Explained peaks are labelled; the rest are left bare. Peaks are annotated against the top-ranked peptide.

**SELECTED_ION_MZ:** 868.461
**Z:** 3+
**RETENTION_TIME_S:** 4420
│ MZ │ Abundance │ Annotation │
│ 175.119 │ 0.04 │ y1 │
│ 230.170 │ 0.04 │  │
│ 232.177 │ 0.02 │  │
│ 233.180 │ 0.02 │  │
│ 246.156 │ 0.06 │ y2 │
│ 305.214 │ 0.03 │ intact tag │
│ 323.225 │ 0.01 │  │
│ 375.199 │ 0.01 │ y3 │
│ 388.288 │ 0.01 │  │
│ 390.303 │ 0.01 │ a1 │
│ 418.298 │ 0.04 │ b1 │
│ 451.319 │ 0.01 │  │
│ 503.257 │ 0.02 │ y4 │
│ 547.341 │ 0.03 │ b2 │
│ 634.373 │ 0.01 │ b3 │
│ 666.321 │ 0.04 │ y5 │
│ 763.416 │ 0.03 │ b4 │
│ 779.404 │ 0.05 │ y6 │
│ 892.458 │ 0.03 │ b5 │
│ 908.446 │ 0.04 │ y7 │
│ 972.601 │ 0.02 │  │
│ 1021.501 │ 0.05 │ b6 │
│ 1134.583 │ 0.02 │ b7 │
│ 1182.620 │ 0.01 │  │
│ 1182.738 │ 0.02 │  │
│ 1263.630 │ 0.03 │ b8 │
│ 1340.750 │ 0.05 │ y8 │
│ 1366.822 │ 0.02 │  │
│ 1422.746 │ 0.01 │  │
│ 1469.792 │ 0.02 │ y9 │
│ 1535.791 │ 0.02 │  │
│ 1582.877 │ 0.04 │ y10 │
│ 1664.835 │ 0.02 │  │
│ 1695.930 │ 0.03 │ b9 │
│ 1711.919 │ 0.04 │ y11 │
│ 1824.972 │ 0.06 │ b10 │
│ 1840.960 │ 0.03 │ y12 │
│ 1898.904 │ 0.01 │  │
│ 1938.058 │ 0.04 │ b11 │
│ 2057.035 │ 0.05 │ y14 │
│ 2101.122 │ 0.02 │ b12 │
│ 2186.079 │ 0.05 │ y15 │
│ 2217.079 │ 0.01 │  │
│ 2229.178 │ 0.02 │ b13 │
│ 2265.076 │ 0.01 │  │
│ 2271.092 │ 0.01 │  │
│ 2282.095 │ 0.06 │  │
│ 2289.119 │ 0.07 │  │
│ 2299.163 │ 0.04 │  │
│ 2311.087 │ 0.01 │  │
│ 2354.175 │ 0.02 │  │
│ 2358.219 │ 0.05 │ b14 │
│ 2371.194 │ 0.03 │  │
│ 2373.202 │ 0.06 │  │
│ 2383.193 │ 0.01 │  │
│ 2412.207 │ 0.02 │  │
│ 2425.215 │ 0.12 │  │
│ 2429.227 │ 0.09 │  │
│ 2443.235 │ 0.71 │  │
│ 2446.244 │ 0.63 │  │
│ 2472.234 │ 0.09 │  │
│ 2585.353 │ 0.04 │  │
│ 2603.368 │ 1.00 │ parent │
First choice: [TMTpro]-LESEEELEK[TMTpro]ELYQEAR (0.99)
Chemical formula: C101[13C]14H185N23[15N]4O40
Theoretical neutral mass: 2602.3623 Da
Share of listed intensity explained: 48%
Cleavages seen: 15 of 15
Precursor neutral mass: 2602.361 Da

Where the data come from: Sample source (organism): Rattus norvegicus. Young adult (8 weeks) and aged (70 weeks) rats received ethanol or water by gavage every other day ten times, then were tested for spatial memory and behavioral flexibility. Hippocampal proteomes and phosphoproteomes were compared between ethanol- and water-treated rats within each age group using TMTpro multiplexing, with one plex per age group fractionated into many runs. Conditions of this sample: material: hippocampus; time: aged (70 weeks old at start); tmt mix: ethanol gavage and water gavage rats; fraction: 9. Enzyme used for proteolysis: trypsin. Measurements were performed with Q Exactive HF as the instrument.